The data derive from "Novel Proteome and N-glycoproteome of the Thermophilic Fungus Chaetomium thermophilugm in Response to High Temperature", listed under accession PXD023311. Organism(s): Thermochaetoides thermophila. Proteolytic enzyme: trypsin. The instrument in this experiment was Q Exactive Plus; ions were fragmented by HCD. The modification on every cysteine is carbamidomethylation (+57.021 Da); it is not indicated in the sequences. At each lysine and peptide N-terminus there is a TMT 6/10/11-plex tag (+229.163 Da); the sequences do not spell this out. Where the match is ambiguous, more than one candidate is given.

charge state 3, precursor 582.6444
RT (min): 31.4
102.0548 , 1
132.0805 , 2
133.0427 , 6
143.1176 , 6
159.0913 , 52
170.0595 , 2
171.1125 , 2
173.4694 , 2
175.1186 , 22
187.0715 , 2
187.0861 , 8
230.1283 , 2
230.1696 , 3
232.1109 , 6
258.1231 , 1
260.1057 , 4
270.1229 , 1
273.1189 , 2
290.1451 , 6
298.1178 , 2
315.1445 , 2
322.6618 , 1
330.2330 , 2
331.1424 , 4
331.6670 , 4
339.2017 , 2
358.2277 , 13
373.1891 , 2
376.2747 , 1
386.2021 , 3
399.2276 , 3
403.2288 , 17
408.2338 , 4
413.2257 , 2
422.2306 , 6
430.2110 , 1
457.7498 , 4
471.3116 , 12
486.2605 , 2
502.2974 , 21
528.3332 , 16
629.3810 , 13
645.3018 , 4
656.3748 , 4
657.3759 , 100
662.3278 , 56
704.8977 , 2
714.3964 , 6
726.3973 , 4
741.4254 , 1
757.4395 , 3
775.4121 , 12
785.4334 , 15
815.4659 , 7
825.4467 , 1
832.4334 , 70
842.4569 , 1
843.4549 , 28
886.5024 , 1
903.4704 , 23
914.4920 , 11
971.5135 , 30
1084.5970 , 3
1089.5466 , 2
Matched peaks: 175.1186 y1+, 290.1451 y2+, 403.2288 y3+, 502.2974 y4+, 662.3278 y5+, 331.6670 y5++, 775.4121 y6+, 832.4334 y7+, 903.4704 y8+, 1089.5466 y9+, 358.2277 b1+, 471.3116 b2+, 528.3332 b3+, 657.3759 b4+, 843.4549 b5+, 914.4920 b6+, 971.5135 b7+, 1084.5970 b8+, 273.1189 y2-NH3+, 386.2021 y3-NH3+, 645.3018 y5-NH3+, 322.6618 y5-H2O++, 825.4467 b5-H2O+, 330.2330 a1+, 629.3810 a4+, 886.5024 a6+, 143.1176 int. LG-CO, 171.1125 int. LG, 187.0715 int. GE, 230.1283 int. WA-CO, 232.1109 int. CV-CO, 258.1231 int. WA, 260.1057 int. CV, 315.1445 int. WAG, 331.1424 int. GLC, 373.1891 int. LCV, 430.2110 int. GLCV, 102.0548 Imm-E, 133.0427 Imm-C(cam), 159.0913 Imm-W, 230.1696 tag ion
Candidate: QLGEWAGLCVLDR
How sure: 0.99
Modified residues: only the fixed ones
Monoisotopic mass: 1744.9133 Da
Precursor error: -1.1 ppm
Matched intensity: 87%
Bond coverage: 12 of 12
Protein's organism: Chaetomium thermophilum
Neutral mass: 1744.911 Da
Order not fixed by the main ion series: none